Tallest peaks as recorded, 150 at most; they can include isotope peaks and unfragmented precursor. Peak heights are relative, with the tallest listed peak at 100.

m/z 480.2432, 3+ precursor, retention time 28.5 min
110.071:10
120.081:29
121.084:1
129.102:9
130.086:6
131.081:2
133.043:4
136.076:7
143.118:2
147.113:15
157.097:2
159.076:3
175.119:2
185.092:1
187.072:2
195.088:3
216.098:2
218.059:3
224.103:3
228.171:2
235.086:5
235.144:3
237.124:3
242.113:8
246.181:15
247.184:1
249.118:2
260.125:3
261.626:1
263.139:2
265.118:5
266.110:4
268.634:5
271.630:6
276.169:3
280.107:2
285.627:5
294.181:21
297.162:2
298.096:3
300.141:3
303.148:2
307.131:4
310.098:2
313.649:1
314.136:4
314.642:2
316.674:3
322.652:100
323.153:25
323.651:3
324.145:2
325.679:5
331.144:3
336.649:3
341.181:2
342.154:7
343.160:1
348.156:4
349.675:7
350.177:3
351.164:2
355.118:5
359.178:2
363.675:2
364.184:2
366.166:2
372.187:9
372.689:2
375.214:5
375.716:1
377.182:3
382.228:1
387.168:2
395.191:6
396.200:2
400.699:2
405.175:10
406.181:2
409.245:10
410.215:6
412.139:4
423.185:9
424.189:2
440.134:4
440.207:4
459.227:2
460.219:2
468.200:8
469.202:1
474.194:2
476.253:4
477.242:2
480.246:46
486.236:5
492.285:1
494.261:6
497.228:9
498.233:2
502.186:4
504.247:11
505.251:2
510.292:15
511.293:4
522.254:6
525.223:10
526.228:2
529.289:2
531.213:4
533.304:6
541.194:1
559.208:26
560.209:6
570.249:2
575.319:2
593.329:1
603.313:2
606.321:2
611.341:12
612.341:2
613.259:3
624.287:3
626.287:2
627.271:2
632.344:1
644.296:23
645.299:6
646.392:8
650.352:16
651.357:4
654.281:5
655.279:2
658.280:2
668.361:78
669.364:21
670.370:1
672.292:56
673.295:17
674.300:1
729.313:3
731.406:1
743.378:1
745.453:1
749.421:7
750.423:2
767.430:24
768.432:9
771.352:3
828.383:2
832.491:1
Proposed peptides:
1. FGHC(cam)GIVGTTYVK - very strong, 99%
Mods: carbamidomethylation on C4 | Molecular formula: C65H99N17O18S | Backbone bonds with an ion: 10 of 12
Fragment assignments:
mz,ion
147.113,y1
246.181,y2
409.245,y3
510.292,y4
611.341,y5
668.361,y6
767.430,y7
342.154,b3
502.186,b4
559.208,b5
280.107,b5^2
672.292,b6
336.649,b6^2
828.383,b8
129.102,y1-H2O
130.086,y1-NH3
228.171,y2-H2O
492.285,y4-H2O
593.329,y5-H2O
650.352,y6-H2O
325.679,y6-H2O^2
749.421,y7-H2O
375.214,y7-H2O^2
324.145,b3-H2O
541.194,b5-H2O
654.281,b6-H2O
377.182,b7-H2O^2
474.194,a4
531.213,a5
644.296,a6
480.246,precursor^3
131.081,internal-GT-CO
157.097,internal-VG
159.076,internal-GT
195.088,internal-GH
218.059,internal-C(cam)G
235.144,internal-YV-CO
237.124,internal-TY-CO
242.113,internal-GTT-H2O
260.125,internal-GTT
263.139,internal-YV
265.118,internal-TY
298.096,internal-HC(cam)
331.144,internal-C(cam)GI
348.156,internal-TTY-H2O
355.118,internal-GHC(cam)
364.184,internal-TYV
366.166,internal-TTY
412.139,internal-GHC(cam)G
423.185,internal-GTTY
468.200,internal-HC(cam)GI
110.071,imm(H)
120.081,imm(F)
133.043,imm(C(cam))
136.076,imm(Y)
121.084,imm(F) M+1
247.184,y2 M+1
343.160,b3 M+1
375.716,y7-H2O^2 M+1
424.189,internal-GTTY M+1
469.202,internal-HC(cam)GI M+1
511.293,y4 M+1
560.209,b5 M+1
612.341,y5 M+1
645.299,a6 M+1
651.357,y6-H2O M+1
655.279,b6-H2O M+1
669.364,y6 M+1
670.370,y6 M+2
673.295,b6 M+1
674.300,b6 M+2
750.423,y7-H2O M+1
768.432,y7 M+1

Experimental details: Sample conditions: run type: standard. The fragmentation method was HCD. The peptides are synthetic standards.